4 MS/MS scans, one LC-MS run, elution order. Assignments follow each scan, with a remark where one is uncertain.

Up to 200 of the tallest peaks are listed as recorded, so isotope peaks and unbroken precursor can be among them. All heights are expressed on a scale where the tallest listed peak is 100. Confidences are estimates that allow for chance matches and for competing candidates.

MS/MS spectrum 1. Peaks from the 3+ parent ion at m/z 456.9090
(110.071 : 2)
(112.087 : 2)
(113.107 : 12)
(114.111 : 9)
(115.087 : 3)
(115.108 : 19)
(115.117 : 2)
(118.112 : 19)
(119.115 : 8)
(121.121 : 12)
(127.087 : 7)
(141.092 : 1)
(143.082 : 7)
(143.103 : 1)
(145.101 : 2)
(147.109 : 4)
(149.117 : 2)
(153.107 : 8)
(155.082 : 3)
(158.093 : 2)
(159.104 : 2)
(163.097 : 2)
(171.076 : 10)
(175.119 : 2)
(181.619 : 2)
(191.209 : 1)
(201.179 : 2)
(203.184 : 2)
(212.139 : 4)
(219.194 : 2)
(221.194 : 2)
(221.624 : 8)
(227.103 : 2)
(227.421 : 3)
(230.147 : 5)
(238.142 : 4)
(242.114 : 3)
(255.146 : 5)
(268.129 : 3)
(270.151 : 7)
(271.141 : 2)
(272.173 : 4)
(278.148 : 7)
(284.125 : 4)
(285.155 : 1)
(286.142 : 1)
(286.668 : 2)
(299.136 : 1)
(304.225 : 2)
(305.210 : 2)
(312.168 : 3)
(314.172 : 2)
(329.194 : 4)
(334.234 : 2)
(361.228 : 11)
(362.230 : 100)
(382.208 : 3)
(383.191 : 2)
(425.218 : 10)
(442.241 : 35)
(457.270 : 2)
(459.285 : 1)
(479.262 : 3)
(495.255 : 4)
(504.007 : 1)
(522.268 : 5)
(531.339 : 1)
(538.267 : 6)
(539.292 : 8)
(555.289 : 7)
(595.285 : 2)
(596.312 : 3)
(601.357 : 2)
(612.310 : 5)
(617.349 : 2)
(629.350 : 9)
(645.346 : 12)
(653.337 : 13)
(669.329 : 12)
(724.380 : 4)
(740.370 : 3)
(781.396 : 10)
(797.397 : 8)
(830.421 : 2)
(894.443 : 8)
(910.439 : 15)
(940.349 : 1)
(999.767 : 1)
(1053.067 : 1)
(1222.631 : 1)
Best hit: [iTRAQ8plex]-GPP[Oxidation]GAGGP[Oxidation]P[Oxidation]GPR [moderate, 70%]
Explained peaks:
175.119 → y(1)
272.173 → y(2)
329.194 → y(3)
442.241 → y(4)
221.624 → y(4)++
555.289 → y(5)
278.148 → y(5)++
612.310 → y(6)
669.329 → y(7)
740.370 → y(8)
797.397 → y(9)
910.439 → y(10)
362.230 → b(1)
459.285 → b(2)
629.350 → b(4)
158.093 → y(1)-NH3
255.146 → y(2)-NH3
312.168 → y(3)-NH3
425.218 → y(4)-NH3
538.267 → y(5)-NH3
595.285 → y(6)-NH3
334.234 → a(1)
127.087 → int GP-CO
143.082 → int P[Oxidation]G-CO
155.082 → int GP
171.076 → int P[Oxidation]G
227.103 → int P[Oxidation]P[Oxidation]
242.114 → int P[Oxidation]GA
268.129 → int PP[Oxidation]G
284.125 → int GP[Oxidation]P[Oxidation]
299.136 → int P[Oxidation]GAG
112.087 → imm. R-NH3
305.210 → intact tag
113.107 → reporter ion
114.111 → reporter ion
115.108 → reporter ion
115.117 → reporter ion
118.112 → reporter ion
119.115 → reporter ion
121.121 → reporter ion

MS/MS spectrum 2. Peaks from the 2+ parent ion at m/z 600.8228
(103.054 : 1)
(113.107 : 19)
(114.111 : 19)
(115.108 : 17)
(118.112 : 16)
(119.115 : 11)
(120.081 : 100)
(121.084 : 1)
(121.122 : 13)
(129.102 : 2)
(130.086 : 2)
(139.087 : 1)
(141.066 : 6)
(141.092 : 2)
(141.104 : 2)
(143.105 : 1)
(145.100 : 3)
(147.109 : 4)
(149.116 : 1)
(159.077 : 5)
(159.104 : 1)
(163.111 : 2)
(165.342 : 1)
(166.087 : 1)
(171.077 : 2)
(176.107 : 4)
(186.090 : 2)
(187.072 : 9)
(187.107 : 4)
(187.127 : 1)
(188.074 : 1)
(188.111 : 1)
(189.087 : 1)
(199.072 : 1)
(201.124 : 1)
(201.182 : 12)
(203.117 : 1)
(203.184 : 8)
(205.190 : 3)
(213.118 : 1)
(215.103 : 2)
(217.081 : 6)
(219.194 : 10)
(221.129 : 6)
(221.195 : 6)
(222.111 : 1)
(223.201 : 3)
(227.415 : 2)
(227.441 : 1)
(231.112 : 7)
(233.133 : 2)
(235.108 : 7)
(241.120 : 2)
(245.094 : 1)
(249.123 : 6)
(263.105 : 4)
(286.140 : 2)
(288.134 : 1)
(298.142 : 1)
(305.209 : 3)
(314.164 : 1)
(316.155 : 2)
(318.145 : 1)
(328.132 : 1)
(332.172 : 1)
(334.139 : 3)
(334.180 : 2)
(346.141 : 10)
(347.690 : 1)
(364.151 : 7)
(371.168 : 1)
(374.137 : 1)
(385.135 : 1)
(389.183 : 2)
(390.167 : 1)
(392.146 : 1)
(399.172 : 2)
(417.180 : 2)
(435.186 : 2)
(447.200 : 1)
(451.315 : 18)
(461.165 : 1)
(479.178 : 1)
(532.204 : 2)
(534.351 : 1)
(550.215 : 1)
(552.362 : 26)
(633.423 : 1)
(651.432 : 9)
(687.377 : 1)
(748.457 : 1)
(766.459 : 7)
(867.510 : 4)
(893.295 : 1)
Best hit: ADFTDVTK[iTRAQ8plex] [very strong, 99%]
Explained peaks:
451.315 → y(1)
552.362 → y(2)
651.432 → y(3)
766.459 → y(4)
867.510 → y(5)
187.072 → b(2)
334.139 → b(3)
435.186 → b(4)
550.215 → b(5)
534.351 → y(2)-H2O
633.423 → y(3)-H2O
748.457 → y(4)-H2O
417.180 → b(4)-H2O
532.204 → b(5)-H2O
159.077 → a(2)
346.141 → int DFT-H2O
364.151 → int DFT
479.178 → int DFTD
305.209 → intact tag
113.107 → reporter ion
114.111 → reporter ion
115.108 → reporter ion
118.112 → reporter ion
119.115 → reporter ion
121.122 → reporter ion
188.074 → b(2) isotope

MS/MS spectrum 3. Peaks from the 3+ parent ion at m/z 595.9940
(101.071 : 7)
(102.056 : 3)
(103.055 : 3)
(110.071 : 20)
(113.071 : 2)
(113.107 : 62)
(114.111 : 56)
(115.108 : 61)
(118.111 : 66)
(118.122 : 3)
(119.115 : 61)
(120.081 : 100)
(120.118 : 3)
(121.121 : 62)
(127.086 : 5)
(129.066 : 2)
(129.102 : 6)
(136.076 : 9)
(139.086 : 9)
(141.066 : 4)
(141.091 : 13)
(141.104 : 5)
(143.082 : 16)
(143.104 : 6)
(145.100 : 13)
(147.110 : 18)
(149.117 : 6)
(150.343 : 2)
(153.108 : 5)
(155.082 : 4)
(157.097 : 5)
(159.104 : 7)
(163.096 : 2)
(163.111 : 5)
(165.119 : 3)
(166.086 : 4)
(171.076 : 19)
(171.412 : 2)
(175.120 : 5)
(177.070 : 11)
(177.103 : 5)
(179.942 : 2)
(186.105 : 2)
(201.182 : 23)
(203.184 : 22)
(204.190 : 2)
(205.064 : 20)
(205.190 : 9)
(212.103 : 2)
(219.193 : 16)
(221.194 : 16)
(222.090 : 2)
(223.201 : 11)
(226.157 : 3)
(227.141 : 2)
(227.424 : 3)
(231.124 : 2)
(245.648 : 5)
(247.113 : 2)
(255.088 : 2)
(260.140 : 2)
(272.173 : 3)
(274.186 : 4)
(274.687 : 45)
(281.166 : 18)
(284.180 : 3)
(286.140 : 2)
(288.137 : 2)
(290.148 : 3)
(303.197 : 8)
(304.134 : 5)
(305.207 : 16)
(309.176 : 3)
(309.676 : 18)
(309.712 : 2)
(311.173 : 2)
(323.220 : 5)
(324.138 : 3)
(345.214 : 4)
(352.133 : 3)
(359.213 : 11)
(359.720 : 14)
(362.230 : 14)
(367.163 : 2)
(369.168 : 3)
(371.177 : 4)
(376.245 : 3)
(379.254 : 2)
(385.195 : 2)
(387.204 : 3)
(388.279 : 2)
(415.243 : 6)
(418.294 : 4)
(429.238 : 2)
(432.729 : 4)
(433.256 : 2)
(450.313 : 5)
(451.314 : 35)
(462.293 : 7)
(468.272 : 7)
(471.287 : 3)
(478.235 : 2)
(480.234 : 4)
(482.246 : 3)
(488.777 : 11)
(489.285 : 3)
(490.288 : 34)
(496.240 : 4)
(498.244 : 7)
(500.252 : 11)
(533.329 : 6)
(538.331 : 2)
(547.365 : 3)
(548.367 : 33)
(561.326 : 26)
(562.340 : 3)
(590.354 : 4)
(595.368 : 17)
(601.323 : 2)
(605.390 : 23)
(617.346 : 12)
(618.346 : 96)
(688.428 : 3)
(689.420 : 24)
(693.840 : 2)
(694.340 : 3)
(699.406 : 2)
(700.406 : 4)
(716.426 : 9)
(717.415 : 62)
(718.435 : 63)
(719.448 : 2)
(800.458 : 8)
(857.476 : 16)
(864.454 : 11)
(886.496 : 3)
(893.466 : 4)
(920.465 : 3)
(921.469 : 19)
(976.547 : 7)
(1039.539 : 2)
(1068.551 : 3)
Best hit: [iTRAQ8plex]-GQAGVM[Oxidation]GFP[Oxidation]GPK[iTRAQ8plex] [strong, 90%]
Explained peaks:
451.314 → y(1)
548.367 → y(2)
274.687 → y(2)++
605.390 → y(3)
303.197 → y(3)++
718.435 → y(4)
359.720 → y(4)++
433.256 → y(5)++
362.230 → b(1)
490.288 → b(2)
561.326 → b(3)
618.346 → b(4)
717.415 → b(5)
864.454 → b(6)
921.469 → b(7)
601.323 → b(4)-NH3
699.406 → b(5)-H2O
857.476 → b(7)-CH4SO
462.293 → a(2)
533.329 → a(3)
590.354 → a(4)
689.420 → a(5)
127.086 → int GP-CO
129.066 → int AG
129.102 → int GV-CO
143.082 → int P[Oxidation]G-CO
155.082 → int GP
157.097 → int GV
171.076 → int P[Oxidation]G
205.064 → int M[Oxidation]G
352.133 → int M[Oxidation]GF
101.071 → imm. Q
113.107 → reporter ion
114.111 → reporter ion
115.108 → reporter ion
118.111 → reporter ion
118.122 → reporter ion
119.115 → reporter ion
120.118 → reporter ion
121.121 → reporter ion

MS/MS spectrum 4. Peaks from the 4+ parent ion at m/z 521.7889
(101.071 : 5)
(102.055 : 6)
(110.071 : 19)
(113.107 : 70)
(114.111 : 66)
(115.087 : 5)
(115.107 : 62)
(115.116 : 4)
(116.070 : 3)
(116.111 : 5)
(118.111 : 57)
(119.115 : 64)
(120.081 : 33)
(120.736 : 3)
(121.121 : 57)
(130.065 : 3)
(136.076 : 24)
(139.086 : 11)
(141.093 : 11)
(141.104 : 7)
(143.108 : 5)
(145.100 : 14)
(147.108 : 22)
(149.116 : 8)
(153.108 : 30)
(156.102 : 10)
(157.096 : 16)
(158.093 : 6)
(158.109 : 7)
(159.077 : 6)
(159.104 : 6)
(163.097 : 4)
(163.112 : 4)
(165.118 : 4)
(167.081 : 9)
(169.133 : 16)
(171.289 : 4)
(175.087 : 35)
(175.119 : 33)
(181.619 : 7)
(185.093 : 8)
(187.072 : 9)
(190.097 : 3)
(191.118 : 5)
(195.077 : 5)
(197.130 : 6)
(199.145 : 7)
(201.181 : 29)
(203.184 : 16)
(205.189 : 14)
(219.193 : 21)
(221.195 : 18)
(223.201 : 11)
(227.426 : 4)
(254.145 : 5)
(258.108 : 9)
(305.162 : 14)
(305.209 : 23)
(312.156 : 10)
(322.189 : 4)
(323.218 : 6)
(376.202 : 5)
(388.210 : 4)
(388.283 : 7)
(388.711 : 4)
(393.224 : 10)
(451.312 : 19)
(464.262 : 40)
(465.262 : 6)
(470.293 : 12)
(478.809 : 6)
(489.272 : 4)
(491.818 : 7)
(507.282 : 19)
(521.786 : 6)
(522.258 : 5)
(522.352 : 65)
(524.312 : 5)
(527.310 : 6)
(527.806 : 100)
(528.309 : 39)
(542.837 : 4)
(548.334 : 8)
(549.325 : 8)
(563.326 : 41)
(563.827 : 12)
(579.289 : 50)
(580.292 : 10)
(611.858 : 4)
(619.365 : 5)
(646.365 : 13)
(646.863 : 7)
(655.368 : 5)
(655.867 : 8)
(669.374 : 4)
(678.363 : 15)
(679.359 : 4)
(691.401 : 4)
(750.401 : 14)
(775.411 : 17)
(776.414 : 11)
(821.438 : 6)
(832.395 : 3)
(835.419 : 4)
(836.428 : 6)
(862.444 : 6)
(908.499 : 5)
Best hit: [iTRAQ8plex]-W[Oxidation]K[iTRAQ8plex]DAPSPVDAAFR [strong, 90%]
Explained peaks:
175.119 → y(1)
322.189 → y(2)
393.224 → y(3)
464.262 → y(4)
579.289 → y(5)
678.363 → y(6)
775.411 → y(7)
388.210 → y(7)++
862.444 → y(8)
507.282 → b(1)
470.293 → b(2)++
527.806 → b(3)++
563.326 → b(4)++
611.858 → b(5)++
655.368 → b(6)++
158.093 → y(1)-NH3
305.162 → y(2)-NH3
376.202 → y(3)-NH3
646.365 → b(6)-H2O++
258.108 → int DAA
312.156 → int PVD
113.107 → reporter ion
114.111 → reporter ion
115.107 → reporter ion
115.116 → reporter ion
116.111 → reporter ion
118.111 → reporter ion
119.115 → reporter ion
121.121 → reporter ion
388.711 → y(7)++ isotope
465.262 → y(4) isotope
528.309 → b(3)++ isotope
563.827 → b(4)++ isotope
580.292 → y(5) isotope
646.863 → b(6)-H2O++ isotope
655.867 → b(6)++ isotope
776.414 → y(7) isotope

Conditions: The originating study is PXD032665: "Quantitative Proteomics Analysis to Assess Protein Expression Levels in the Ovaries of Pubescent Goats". The sample under study is from Capra hircus. Sample conditions: strain: Anhui white goat; material: ovary; itraq mix: prepubertal and pubertal ovaries. Proteolysis: trypsin. Acquired on Q Exactive HF.